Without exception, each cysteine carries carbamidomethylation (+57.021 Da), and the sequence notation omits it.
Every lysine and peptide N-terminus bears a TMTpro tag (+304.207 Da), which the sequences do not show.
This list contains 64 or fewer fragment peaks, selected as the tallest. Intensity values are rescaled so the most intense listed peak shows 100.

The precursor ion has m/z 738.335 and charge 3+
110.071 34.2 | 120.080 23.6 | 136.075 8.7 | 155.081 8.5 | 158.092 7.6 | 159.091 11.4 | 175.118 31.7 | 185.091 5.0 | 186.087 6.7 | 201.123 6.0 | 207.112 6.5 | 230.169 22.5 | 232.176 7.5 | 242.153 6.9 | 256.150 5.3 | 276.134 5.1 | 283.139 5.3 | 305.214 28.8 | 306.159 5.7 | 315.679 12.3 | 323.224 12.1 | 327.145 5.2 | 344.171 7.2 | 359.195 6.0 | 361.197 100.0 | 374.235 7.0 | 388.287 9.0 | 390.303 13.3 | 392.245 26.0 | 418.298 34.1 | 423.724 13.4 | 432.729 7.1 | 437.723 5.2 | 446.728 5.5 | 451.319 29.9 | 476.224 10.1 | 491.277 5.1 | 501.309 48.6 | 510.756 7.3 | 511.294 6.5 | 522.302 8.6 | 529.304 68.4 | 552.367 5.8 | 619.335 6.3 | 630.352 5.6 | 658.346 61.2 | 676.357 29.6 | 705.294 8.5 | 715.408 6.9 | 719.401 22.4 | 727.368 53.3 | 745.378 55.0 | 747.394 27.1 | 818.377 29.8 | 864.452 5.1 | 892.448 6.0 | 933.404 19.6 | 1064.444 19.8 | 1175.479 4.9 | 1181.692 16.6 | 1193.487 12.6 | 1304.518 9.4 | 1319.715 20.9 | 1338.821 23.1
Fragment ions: 110.07: imm. H | 120.08: imm. F | 158.09: y1-NH3 | 159.09: imm. W | 175.12: y1 | 256.15: b2-H2O^2 | 276.13: FQ internal | 305.21: tag ion | 344.17: y2-NH3 | 361.20: y2 | 392.25: b1 | 437.72: b5-H2O^2 | 446.73: b5^2 | 476.22: y3 | 501.31: a2 | 510.76: b6^2 | 511.29: b2-H2O | 529.30: b2 | 630.35: a3 | 658.35: b3 | 705.29: y5 | 727.37: b4-H2O | 745.38: b4 | 818.38: y6 | 864.45: a5 | 892.45: b5 | 933.40: y7 | 1064.44: y8 | 1175.48: y9-H2O | 1193.49: y9 | 1304.52: y10-NH3
Putative peptide: SHESFQEMDLNDDWR
Reliability: 0.99
Modified residues: only the fixed ones
Matched intensity: 64%
Bond coverage: 13 of 14
Measured neutral mass: 2211.983 Da
Residues the ladder does not order: N11-D12

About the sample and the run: Sample from Mus musculus. The enzyme used for digestion was trypsin. Mass spectrometer: Orbitrap Fusion Lumos.